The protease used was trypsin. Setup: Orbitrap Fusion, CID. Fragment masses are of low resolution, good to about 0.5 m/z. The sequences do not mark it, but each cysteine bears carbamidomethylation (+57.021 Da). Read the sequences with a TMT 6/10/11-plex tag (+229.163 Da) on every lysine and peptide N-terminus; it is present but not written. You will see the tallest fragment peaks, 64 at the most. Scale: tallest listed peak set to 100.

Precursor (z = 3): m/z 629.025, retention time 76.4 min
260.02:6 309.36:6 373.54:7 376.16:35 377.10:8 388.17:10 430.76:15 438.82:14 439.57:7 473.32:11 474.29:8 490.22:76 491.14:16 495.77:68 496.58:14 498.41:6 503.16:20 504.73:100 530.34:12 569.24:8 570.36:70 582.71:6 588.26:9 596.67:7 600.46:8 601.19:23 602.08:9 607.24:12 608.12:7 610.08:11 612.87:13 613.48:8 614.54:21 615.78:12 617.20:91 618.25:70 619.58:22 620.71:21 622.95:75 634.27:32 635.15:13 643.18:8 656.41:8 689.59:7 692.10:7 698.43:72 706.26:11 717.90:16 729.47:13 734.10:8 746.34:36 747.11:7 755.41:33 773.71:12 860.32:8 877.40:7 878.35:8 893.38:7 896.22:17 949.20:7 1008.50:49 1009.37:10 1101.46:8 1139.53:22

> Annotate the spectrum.
y1 +K at 376.16 | y2 +N at 490.22 | y3 +Q at 618.25 | y4 +Q at 746.34 | y4^2+ at 373.54 | y5 +M at 877.40 | y6^2+ +I at 495.77 | y9^2+ +PPT at 643.18 | b3 +VSS at 503.16 | b8 at 1008.50 | b8^2+ at 504.73 | b9 +M at 1139.53 | b9^2+ at 570.36 | b10^2+ +Q at 634.27 | b11^2+ +Q at 698.43 | b12^2+ +N at 755.41 | y3-NH3 at 601.19 | y5-NH3 at 860.32 | a2 at 388.17 | precursor-H2O^3+ at 622.95 | y1 M+1 at 377.10 | y2 M+1 at 491.14 | y3-NH3 M+1 at 602.08 | b8 M+1 at 1009.37

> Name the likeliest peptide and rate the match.
VSSPPPTIMQQNK 99%

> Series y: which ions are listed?
y1, y2, y3, y4, y5, y6 and y9.

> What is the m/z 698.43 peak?
m/z 698.43, ion b11^2+, the first 11 residues (VSSPPPTIMQQ), charge 2+.

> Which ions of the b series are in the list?
b3, b8, b9, b10, b11 and b12.

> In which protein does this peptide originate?
Tensin-1 (TNS1, Q9HBL0), residues 1607 to 1619.